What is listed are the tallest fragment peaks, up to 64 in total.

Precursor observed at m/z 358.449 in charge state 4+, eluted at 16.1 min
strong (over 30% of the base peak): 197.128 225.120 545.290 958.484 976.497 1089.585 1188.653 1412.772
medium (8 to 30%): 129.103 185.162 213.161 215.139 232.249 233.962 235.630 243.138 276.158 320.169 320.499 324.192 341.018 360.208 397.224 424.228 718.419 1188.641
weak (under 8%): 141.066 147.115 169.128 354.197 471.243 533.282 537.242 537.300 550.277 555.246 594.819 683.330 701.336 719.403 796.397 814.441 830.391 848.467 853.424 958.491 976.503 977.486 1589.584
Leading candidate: EIVIEEGKKEEK (0.99)
Formula: C62H107N15O23 | Calculated mass: 1429.7664 Da | Backbone bonds with an ion: 8 of 11 | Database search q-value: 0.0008 | Organism: Cicer arietinum | Neutral mass: 1429.767 Da | Stretches of unproven order: E1-I2, G7-K8, K9-E10
Matched peaks:
129.10	y1-H2O
147.12	y1
213.16	IV internal
215.14	a2
225.12	b2-H2O
243.14	b2
276.16	y2
324.19	b3-H2O
354.20	parent-NH3(4+)
424.23	y7(2+)
533.28	y4
545.29	y9(2+)
594.82	y10(2+)
718.42	y6
958.48	y8-H2O
976.50	y8
1089.59	y9
1188.65	y10

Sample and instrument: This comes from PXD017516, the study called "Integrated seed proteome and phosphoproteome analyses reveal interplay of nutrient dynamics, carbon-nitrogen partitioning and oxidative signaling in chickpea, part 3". The sample originates from Cicer arietinum. The protease here was trypsin. Run on TripleTOF 6600.